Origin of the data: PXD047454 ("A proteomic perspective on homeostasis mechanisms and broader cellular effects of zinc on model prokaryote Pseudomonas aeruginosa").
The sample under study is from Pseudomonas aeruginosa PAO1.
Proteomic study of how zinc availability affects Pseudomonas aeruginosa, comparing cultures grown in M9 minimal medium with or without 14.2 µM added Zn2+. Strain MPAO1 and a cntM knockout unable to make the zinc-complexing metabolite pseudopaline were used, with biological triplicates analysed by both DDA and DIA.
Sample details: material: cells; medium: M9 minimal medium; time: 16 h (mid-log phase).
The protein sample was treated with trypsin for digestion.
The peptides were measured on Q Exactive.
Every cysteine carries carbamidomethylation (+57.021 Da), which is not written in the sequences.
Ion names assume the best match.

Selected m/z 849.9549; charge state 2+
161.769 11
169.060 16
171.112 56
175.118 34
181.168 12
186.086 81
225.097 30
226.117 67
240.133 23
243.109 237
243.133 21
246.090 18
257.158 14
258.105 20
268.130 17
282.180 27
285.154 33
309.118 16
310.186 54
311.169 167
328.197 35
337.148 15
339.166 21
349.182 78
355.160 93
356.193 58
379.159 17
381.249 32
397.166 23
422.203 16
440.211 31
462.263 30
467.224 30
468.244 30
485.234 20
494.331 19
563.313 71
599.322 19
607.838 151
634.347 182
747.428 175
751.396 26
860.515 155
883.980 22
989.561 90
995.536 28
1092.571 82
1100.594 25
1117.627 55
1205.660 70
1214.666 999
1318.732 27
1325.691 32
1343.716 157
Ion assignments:
175.118,y1 +R
349.182,y3 +SS
462.263,y4 +I
563.313,y5 +T
634.347,y6 +A
747.428,y7 +I
860.515,y8 +L
989.561,y9 +E
1117.627,y10 +Q
1214.666,y11 +P
607.838,y11(2+)
1343.716,y12 +E
186.086,b2 +AN
243.109,b3 +G
356.193,b4 +L
485.234,b5 +E
1100.594,y10-NH3
599.322,y11-NH3(2+)
1325.691,y12-H2O
169.060,b2-NH3
225.097,b3-H2O
339.166,b4-NH3
467.224,b5-H2O
328.197,a4
171.112,int GL
226.117,int PQ
243.133,int LE
258.105,int QE
285.154,int NGL
337.148,int EPQ-H2O
355.160,int EPQ
468.244,int LEPQ
Best candidate: ANGLEPQELIATISSR
Confidence in the match: 99%
Formula: C72H123N21O26; Monoisotopic mass: 1697.8948 Da; Mass error: +0.3 ppm; Share of listed intensity explained: 81%; Backbone bonds with an ion: 13 of 15; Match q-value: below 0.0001; Source protein: ATP phosphoribosyltransferase (hisG, Q9HVW8); Taxon: Pseudomonas aeruginosa; Observed mass: 1697.895 Da; Order not shown by the fragments: A1-N2